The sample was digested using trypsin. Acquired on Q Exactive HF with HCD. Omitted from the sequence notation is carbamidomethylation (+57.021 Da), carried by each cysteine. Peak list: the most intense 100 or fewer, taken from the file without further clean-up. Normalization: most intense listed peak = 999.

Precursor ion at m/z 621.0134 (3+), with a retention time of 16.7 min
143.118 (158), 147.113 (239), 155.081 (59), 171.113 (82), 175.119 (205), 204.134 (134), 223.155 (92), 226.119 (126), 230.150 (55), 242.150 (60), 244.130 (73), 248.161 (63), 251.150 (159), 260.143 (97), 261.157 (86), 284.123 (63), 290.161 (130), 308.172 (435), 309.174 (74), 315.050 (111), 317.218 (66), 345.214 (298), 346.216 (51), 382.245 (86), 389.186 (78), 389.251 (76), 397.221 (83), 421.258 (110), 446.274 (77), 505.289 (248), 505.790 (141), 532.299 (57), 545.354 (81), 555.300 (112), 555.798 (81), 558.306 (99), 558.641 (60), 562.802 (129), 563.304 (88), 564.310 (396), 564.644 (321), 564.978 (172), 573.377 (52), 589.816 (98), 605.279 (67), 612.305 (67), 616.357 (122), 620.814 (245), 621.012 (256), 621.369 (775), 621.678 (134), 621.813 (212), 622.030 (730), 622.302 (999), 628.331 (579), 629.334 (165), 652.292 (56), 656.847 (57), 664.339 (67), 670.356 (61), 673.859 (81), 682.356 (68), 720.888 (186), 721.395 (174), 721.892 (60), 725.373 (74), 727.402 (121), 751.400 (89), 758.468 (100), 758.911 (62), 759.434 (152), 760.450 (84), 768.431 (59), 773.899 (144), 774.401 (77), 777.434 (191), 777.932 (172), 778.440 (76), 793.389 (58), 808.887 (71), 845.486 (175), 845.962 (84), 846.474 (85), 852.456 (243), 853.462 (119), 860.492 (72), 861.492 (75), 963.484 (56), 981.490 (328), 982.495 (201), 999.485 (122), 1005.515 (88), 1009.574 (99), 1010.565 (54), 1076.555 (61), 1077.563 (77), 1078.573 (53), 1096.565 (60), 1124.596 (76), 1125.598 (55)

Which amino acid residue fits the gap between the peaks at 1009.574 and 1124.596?
The difference is 115.022, which corresponds to asparagine (N) with deamidation, residue mass 115.027.

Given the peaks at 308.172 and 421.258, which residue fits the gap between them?
Peak-to-peak difference 113.086; matches leucine or isoleucine (L/I), residue mass 113.084.

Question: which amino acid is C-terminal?
K = lysine.

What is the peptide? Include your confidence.
AVHLSTKN(+0.98)GPKVPGEPTK, 0.98

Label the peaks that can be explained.
a(2): 143.118
y(1): 147.113
b(2): 171.113
y(2)-18: 230.150
y(2): 248.161
internal-PGE: 284.123
b(3)-18: 290.161
b(3): 308.172
b(3) 13C: 309.174
y(3): 345.214
y(3) 13C: 346.216
internal-GPKV: 382.245
b(4): 421.258
y(10)^2: 505.289
y(10)^2 13C: 505.790
y(11)^2: 562.802
y(11)^2 13C: 563.304
y(16)^3: 564.310
y(16)^3 13C: 564.644
y(16)^3 13C2: 564.978
prec^3: 621.012
y(6): 628.331
y(6) 13C: 629.334
y(14)^2: 720.888
y(14)^2 13C: 721.395
y(14)^2 13C2: 721.892
y(7): 727.402
b(15)^2: 758.911
y(15)-18^2: 768.431
y(15)^2: 777.434
y(15)^2 13C: 777.932
y(15)^2 13C2: 778.440
y(16)^2: 845.962
b(8): 852.456
b(8) 13C: 853.462
y(10): 1009.574
y(11): 1124.596
y(11) 13C: 1125.598